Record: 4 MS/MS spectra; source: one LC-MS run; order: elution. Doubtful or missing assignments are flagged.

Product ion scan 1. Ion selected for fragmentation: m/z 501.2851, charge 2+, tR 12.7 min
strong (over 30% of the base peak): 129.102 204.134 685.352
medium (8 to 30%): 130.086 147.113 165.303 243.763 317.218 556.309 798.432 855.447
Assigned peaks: y1-H2O (129.102), y1-NH3 (130.086), y1 (147.113), y2 (204.134), y3 (317.218), b7 (556.309), b8 (685.352), b9 (798.432)
Putative peptide: LGATGGVEIGK
Certainty: moderate, 75%
Other possibilities: AAGDEVALKK (very weak, 5%)
More than one sequence is compatible with the scan.

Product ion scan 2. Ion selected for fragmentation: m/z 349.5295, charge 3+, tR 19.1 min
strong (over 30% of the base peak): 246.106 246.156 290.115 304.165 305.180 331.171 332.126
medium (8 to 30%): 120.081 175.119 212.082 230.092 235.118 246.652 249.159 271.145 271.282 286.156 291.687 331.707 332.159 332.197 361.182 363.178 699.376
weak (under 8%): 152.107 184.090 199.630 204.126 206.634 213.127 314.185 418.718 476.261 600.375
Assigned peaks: y1 (175.119), y2 (246.156), y3 (361.182), y8++ (418.718), b5 (476.261), y7 (699.376)
Putative peptide: LPHAGPLDAR
Certainty: strong, 90%
Elemental formula: C46H75N15O13 | Monoisotopic mass: 1045.5669 Da | Intensity explained: 13% | Backbone bonds with an ion: 6 of 9 | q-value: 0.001 | Peptide ends: one end was not made by the enzyme | Order not fixed by the main ion series: L1-P2, A4-G5, P6-L7

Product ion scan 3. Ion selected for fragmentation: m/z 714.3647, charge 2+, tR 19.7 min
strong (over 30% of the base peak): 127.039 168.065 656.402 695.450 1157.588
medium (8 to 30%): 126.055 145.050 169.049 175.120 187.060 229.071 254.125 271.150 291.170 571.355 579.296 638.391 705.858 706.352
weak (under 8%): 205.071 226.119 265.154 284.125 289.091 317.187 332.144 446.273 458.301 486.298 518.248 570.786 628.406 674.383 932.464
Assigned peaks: y1 (175.120), b2-NH3 (254.125), b2 (271.150), y4 (446.273), y10-NH3++ (570.786), y10++ (579.296), y6 (674.383), parent-NH3++ (705.858), y8 (932.464), y10 (1157.588)
Putative peptide: NRPQEEVESIAR
Certainty: strong, 85%
Elemental formula: C58H98N20O22 | Monoisotopic mass: 1426.7165 Da | Intensity explained: 22% | Backbone bonds with an ion: 5 of 11 | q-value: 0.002 | Peptide ends: one end was not made by the enzyme | Order not fixed by the main ion series: N1-R2, P3-Q4, V7-E8, S9-A11

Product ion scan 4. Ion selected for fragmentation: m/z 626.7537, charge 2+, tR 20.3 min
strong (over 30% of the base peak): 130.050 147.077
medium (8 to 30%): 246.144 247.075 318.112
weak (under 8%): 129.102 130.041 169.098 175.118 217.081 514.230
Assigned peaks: y1-NH3 (130.050), y1 (147.077), int TD (217.081), y2 (246.144), b2 (247.075), b3 (318.112)
Putative peptide: MDASQEETDVQ
Certainty: strong, 85%
Elemental formula: C48H77N13O24S | Monoisotopic mass: 1251.4925 Da | Intensity explained: 89% | Backbone bonds with an ion: 4 of 10 | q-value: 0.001 | Peptide ends: one end was not made by the enzyme | Order not fixed by the main ion series: M1-D2, S4-D9

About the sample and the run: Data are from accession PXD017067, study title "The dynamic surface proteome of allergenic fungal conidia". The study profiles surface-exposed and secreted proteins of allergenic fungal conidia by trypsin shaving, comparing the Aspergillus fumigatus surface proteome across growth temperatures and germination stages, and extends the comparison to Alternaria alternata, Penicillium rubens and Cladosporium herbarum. The sample: material: resting conidia. The digestion used trypsin. What were the spectra measured on? Q Exactive.